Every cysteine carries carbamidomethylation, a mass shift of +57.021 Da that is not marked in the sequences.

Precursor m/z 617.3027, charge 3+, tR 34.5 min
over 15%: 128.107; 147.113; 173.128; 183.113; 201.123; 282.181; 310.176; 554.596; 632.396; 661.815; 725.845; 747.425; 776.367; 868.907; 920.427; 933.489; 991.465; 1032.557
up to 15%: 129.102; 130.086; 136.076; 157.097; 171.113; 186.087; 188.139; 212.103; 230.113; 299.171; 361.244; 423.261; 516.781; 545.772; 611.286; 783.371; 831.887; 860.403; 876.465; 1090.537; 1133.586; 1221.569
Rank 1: LGQTGATMVAHNMDLYK, probability 0.99
Mods: none; Molecular formula: C79H128N22O25S2; Error: +0.0 ppm; Intensity explained: 40%; From protein: transketolase (PSYICH_LOCUS14143, A0A9P0DD90); Protein positions: 183-199; Taxon: Psylliodes chrysocephalus
Fragment ions: 147.11 y1; 310.18 y2; 423.26 y3; 783.37 y6; 920.43 y7; 991.47 y8; 1090.54 y9; 545.77 y9²⁺; 1221.57 y10; 611.29 y10²⁺; 661.82 y11²⁺; 725.85 y13²⁺; 776.37 y14²⁺; 868.91 y16²⁺; 171.11 b2; 299.17 b3; 129.10 y1-H2O; 130.09 y1-NH3; 831.89 y15-NH3²⁺; 212.10 internal TGA-H2O; 230.11 internal TGA; 136.08 immonium Y

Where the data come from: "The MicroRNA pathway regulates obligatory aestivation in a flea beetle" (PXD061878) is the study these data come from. The sample comes from Psylliodes chrysocephalus. Conditions of this sample: material: whole body, adult females (pool of 4). Protease used: trypsin. Recorded with HCD fragmentation (instrument: Q Exactive).